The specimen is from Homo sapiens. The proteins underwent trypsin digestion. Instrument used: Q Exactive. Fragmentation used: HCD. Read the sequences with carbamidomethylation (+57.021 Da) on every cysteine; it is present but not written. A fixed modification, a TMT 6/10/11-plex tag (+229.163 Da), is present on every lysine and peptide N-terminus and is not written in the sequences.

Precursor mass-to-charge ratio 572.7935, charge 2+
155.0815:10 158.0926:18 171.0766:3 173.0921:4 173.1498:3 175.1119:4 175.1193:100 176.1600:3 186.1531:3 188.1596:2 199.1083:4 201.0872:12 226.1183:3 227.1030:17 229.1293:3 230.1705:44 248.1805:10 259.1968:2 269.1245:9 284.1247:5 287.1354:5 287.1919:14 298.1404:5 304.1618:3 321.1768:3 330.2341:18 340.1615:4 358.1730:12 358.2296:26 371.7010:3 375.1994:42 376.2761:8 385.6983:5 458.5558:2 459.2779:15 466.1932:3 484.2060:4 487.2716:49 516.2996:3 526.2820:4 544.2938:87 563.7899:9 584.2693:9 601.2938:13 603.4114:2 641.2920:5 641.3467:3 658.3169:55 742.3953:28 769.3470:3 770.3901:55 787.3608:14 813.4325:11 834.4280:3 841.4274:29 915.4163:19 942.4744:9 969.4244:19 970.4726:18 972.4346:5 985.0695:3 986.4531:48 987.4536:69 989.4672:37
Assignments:
- 175.12: y1
- 304.16: y2
- 375.20: y3
- 601.29: y5
- 658.32: y6
- 787.36: y7
- 287.19: b1
- 358.23: b2
- 487.27: b3
- 544.29: b4
- 641.35: b5
- 770.39: b6
- 841.43: b7
- 970.47: b8
- 158.09: y1-NH3
- 287.14: y2-NH3
- 358.17: y3-NH3
- 584.27: y5-NH3
- 641.29: y6-NH3
- 769.35: y7-H2O
- 526.28: b4-H2O
- 259.20: a1
- 330.23: a2
- 459.28: a3
- 516.30: a4
- 742.40: a6
- 813.43: a7
- 942.47: a8
- 563.79: prec-H2O^2
- 155.08: GP internal
- 173.09: AE-CO internal
- 199.11: PE-CO internal
- 201.09: AE internal
- 227.10: PE internal
- 284.12: EGP internal
- 298.14: PEA internal
- 230.17: whole tag
Best hit: GAEGPEAER
Assignment confidence: 99%
PTMs: only the fixed ones
Explained intensity: 73%
Bonds covered: 8 of 8
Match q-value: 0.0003
From protein: Plakophilin-3 (PKP3, Q9Y446)
Residues: 32-40
Species: Homo sapiens
Observed mass: 1143.572 Da